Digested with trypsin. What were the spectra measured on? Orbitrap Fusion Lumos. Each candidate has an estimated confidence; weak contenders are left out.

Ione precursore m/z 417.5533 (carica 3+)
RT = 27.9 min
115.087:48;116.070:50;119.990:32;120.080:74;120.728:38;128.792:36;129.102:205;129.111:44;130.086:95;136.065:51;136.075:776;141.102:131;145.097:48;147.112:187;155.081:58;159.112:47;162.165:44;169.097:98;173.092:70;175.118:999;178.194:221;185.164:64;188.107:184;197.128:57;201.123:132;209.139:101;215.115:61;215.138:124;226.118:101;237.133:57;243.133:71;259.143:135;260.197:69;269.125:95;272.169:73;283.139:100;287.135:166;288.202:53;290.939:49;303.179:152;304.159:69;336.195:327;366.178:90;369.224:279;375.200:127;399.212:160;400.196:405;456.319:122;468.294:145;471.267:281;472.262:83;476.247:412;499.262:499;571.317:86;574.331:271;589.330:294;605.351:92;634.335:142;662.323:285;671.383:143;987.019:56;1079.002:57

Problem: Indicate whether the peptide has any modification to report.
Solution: No reportable modification.

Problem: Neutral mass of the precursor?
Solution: 1249.638 Da, found by subtracting 1.00728 from the m/z and multiplying the difference by 3.

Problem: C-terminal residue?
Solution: R (arginine).

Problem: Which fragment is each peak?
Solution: 175.118 (y1 +R); 304.159 (y2 +E); 375.200 (y3 +A); 476.247 (y4 +T); 589.330 (y5 +L); 400.196 (b3 +REN); 499.262 (b4 +V); 662.323 (b5 +Y); 287.135 (y2-NH3); 571.317 (y5-H2O); 269.125 (b2-NH3); 129.111 (a1); 471.267 (a4); 634.335 (a5); 145.097 (int. TA-CO); 155.081 (int. TA-H2O); 173.092 (int. TA); 197.128 (int. LT-H2O); 215.138 (int. LT); 136.075 (immonium Y)

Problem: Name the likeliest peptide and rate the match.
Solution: RENVYLTAER (confidence 99%)

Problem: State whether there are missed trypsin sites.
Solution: Missed cleavage count: 1; located after R1.